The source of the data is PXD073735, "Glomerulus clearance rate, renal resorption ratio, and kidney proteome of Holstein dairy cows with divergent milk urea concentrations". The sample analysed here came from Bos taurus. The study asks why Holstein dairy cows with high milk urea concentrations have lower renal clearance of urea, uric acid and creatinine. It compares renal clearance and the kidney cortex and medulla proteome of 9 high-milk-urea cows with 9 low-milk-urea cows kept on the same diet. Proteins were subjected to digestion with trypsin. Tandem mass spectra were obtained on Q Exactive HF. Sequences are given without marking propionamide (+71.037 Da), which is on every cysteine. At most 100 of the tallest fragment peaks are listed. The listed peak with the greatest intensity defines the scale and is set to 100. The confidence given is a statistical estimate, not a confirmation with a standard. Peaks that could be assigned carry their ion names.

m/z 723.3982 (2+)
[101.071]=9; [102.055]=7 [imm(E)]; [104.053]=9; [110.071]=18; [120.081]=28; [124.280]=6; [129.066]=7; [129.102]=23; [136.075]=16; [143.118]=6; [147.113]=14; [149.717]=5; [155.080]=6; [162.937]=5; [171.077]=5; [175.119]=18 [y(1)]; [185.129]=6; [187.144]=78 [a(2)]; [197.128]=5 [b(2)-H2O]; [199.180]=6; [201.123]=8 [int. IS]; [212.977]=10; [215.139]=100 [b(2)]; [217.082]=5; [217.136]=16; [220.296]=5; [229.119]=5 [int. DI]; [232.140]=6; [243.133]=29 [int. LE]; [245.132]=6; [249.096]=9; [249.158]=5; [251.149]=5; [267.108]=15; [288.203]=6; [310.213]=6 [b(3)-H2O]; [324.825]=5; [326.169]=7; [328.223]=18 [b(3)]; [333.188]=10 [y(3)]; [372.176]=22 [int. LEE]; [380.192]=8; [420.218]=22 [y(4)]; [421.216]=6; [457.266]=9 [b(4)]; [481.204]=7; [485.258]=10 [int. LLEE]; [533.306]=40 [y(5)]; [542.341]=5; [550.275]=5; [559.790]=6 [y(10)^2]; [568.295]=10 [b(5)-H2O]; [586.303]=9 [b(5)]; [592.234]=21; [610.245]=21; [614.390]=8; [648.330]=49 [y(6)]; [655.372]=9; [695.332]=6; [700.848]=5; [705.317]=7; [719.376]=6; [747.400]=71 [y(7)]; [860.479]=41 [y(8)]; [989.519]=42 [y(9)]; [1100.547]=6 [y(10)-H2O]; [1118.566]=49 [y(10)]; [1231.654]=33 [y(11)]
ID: TLLEEIVDISSAR (confidence 99%)
Modified residues: none; Explained intensity: 65%; Bond coverage: 10 of 12; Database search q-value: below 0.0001; Protein match: COMM domain containing 8 (COMMD8, F1N7D3); Neutral mass: 1444.782 Da; Residues the ladder does not order: T1-L2, S11-A12